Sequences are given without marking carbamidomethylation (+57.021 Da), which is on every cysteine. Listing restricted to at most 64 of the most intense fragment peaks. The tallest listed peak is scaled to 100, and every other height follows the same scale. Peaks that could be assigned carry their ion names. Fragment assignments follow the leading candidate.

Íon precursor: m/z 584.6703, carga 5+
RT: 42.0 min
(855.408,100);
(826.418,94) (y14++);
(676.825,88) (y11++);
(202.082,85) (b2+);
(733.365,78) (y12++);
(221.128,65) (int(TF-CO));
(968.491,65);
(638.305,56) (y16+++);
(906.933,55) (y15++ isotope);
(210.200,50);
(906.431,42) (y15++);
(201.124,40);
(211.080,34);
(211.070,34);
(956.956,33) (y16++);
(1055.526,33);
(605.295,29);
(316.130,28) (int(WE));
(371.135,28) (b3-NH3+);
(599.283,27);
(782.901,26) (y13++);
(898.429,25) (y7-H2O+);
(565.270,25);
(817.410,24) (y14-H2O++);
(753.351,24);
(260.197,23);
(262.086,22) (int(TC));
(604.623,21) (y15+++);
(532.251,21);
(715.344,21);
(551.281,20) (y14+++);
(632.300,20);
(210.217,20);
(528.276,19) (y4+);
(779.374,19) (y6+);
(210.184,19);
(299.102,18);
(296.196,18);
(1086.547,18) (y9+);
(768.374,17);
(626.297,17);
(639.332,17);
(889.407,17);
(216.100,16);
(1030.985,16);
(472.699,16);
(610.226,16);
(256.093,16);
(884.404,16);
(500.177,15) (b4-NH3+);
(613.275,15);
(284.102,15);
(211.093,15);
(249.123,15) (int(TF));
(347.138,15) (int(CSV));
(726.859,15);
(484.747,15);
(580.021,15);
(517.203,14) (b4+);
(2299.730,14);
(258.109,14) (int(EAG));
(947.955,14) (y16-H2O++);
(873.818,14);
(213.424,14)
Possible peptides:
#1 SNWEAGNTFTCSVLHEGLHNHHTE(me)K (prob. 35%)

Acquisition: The biological source of the sample is Homo sapiens. Peptides were produced with trypsin as the protease. Fragmentation: HCD; instrument: Q Exactive HF.